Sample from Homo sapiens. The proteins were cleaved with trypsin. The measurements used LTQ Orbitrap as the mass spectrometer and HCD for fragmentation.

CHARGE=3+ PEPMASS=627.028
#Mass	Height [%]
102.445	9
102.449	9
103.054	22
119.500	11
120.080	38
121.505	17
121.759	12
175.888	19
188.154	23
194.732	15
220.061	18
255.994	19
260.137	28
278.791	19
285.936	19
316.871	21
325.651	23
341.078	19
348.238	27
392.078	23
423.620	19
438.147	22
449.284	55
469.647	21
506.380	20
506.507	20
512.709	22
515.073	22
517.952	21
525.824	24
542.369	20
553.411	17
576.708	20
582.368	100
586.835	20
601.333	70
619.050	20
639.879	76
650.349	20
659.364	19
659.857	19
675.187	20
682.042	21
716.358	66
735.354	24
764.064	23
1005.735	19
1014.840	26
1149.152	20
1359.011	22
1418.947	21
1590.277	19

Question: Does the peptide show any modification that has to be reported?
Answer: Yes, the peptide carries an iTRAQ 4-plex tag on the N-terminus, an iTRAQ 4-plex tag on K7 and an iTRAQ 4-plex tag on K13.

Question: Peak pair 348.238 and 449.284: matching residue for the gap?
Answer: The distance between the peaks is 101.046, which fits the residue mass of threonine (T), 101.048.

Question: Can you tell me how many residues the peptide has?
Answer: Peptide length = 13 residues.

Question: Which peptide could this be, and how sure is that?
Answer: (+144.10)-DLLDDLK(+144.10)SELTGK(+144.10)
ID confidence: 0.99

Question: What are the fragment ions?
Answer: y8²⁺ (582.368), y9²⁺ (639.879), b4 (601.333), b5 (716.358), y3 (449.284), b1 (260.137), y2 (348.238), y7²⁺ (525.824), b9-H2O²⁺ (650.349), b9²⁺ (659.364)